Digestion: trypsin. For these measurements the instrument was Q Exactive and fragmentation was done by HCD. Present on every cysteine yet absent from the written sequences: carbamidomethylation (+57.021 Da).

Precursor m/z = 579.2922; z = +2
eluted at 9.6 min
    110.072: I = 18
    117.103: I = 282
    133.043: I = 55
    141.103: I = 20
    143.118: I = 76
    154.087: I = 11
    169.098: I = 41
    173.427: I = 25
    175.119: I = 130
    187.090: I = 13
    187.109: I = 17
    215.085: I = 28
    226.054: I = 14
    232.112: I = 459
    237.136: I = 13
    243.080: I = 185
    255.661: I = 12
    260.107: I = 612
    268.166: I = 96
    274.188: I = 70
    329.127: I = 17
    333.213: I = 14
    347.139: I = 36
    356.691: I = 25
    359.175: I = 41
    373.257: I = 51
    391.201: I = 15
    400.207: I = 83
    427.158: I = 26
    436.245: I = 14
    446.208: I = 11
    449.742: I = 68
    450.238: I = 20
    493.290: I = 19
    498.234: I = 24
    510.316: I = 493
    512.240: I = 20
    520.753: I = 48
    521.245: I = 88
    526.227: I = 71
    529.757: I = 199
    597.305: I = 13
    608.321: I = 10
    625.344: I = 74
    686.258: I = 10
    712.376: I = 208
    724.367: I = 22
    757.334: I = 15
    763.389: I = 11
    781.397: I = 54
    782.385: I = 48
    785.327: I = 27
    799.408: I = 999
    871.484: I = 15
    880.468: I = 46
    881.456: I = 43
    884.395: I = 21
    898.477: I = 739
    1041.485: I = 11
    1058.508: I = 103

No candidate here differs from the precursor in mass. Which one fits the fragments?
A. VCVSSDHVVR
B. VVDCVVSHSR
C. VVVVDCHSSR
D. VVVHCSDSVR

A fits best.

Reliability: very strong, 99%
Peak assignments:
- 110.072: H immonium
- 133.043: C(cam) immonium
- 169.098: internal-VS-H2O
- 175.119: y1
- 187.109: internal-VS
- 232.112: a2
- 237.136: internal-HV
- 260.107: b2
- 274.188: y2
- 329.127: internal-CVS-H2O
- 347.139: internal-CVS
- 356.691: y6^2
- 359.175: b3
- 373.257: y3
- 391.201: y7-H2O^2
- 400.207: y7^2
- 427.158: internal-SSDH
- 446.208: b4
- 449.742: y8^2
- 493.290: y4-NH3
- 510.316: y4
- 520.753: y9-H2O^2
- 521.245: y9-NH3^2
- 529.757: y9^2
- 608.321: y5-NH3
- 625.344: y5
- 712.376: y6
- 757.334: a7
- 781.397: y7-H2O
- 782.385: y7-NH3
- 785.327: b7
- 799.408: y7
- 880.468: y8-H2O
- 881.456: y8-NH3
- 884.395: b8
- 898.477: y8
- 1041.485: y9-NH3
- 1058.508: y9